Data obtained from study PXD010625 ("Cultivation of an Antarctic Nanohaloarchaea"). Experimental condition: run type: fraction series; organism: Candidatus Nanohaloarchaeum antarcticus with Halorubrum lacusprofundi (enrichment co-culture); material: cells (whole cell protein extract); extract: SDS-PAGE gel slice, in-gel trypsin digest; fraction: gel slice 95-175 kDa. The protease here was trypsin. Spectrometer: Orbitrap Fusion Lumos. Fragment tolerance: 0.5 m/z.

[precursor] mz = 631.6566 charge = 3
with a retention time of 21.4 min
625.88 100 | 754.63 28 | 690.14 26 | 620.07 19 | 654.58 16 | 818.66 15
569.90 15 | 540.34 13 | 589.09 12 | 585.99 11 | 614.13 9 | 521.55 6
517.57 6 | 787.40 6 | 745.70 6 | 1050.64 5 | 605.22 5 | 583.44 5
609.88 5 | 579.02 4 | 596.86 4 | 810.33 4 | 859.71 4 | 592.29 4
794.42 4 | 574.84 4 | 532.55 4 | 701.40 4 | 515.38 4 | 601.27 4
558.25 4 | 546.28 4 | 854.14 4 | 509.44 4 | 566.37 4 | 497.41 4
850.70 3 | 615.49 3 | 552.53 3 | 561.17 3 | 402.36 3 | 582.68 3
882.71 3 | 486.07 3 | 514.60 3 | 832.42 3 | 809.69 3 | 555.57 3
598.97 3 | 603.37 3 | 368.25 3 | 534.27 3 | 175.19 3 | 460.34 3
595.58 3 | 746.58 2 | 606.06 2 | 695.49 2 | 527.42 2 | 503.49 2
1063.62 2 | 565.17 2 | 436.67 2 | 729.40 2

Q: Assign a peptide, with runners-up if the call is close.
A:
  EGAQEAHEAIRPSDVKR (confidence 0.99)

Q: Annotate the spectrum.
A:
- p-H2O+++, 625.88
- y13++, 754.63
- y12++, 690.14
- y11++, 654.58
- y14++, 818.66
- y15+++, 569.90
- y14-H2O+++ or y14-NH3+++, 540.34
- y16+++, 589.09
- y10++, 585.99
- y9++, 521.55
- b11++, 596.86
- y6, 701.40
- y15++, 854.14
- y3, 402.36
- y16++, 882.71
- y1, 175.19

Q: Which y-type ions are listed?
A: y1, y3, y6, y9, y10, y11, y12, y13, y14, y15 and y16.

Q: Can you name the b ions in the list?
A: b11.